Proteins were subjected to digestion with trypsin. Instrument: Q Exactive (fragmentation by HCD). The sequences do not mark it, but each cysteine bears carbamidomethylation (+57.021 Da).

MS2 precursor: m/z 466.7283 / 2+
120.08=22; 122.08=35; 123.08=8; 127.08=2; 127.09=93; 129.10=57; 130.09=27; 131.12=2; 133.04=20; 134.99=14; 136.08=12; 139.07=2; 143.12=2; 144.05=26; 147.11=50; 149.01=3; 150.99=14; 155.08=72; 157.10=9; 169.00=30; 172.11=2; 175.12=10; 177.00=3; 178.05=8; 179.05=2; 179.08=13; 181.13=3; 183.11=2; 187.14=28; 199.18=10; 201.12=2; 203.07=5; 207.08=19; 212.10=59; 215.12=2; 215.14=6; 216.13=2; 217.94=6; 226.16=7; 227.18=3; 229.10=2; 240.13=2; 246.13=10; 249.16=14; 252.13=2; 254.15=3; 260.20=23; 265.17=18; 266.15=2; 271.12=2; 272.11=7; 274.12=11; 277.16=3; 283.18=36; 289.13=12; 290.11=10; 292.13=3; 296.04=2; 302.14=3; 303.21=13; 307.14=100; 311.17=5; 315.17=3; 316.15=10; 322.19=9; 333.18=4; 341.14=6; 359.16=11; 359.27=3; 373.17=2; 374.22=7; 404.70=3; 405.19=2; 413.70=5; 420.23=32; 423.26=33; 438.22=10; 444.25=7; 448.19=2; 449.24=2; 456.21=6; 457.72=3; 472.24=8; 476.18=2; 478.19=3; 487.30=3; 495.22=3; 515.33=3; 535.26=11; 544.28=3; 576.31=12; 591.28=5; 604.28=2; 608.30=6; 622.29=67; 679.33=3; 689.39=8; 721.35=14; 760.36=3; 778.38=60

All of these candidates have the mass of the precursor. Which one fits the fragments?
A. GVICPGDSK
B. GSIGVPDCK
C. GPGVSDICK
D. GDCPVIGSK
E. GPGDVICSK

(C)

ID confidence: high
Ion assignments:
127.09 a2
129.10 y1-H2O
130.09 y1-NH3
133.04 C(cam) immonium
147.11 y1
155.08 b2
157.10 int. GV
203.07 int. SD
212.10 b3
246.13 int. IC-CO
254.15 int. PGV
274.12 int. IC
283.18 a4
289.13 y2-H2O
290.11 y2-NH3
302.14 int. VSD
307.14 y2
311.17 b4
316.15 int. SDI
359.16 int. GVSD
420.23 y3
438.22 y8²⁺
456.21 int. PGVSD
457.72 p-H2O²⁺
476.18 int. SDIC
495.22 b6-H2O
535.26 y4
604.28 y5-H2O
608.30 b7-H2O
622.29 y5
721.35 y6
760.36 y7-H2O
778.38 y7